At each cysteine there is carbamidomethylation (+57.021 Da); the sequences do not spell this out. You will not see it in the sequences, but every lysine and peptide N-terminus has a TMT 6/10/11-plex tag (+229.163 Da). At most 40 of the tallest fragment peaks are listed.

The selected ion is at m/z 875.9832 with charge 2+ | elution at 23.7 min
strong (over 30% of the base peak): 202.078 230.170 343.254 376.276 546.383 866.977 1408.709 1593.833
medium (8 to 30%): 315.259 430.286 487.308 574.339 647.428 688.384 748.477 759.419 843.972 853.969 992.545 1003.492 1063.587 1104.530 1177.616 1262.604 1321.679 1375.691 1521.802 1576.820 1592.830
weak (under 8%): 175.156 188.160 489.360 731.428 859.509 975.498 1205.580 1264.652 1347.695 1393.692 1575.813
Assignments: y1 376.276 | y2 489.360 | y3 546.383 | y4 647.428 | y5 748.477 | y7 992.545 | y8 1063.587 | y9 1177.616 | y10 1264.652 | y11 1321.679 | y12 1408.709 | b1 343.254 | b2 430.286 | b3 487.308 | b4 574.339 | b5 688.384 | b6 759.419 | b8 1003.492 | b9 1104.530 | b10 1205.580 | b11 1262.604 | b12 1375.691 | y6-H2O 859.509 | a1 315.259 | a6 731.428 | a8 975.498 | a12 1347.695 | parent-H2O++ 866.977 | whole tag 230.170
Putative peptide: LSGSNADETTGIK
Conf.: firm
Chemical formula: C68[13C]8H129N17[15N]2O27
Precursor mass error: +0.2 ppm
Intensity explained: 70%
Backbone bonds with an ion: 11 of 12
Source protein: Chaperonin GroEL (groL, A0A411DKB4)
Protein positions: 429-441
Observed mass: 1749.952 Da
Peptide ends: one end was not made by the enzyme

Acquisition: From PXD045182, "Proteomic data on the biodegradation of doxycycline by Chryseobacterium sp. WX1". Species: Chryseobacterium sp. P567. Experimental condition: strain: WX1; material: cells; time: 24 h; medium: doxycycline degradation medium. Enzymatic digestion was performed using trypsin. Run on Orbitrap Exploris 480, fragmented with HCD.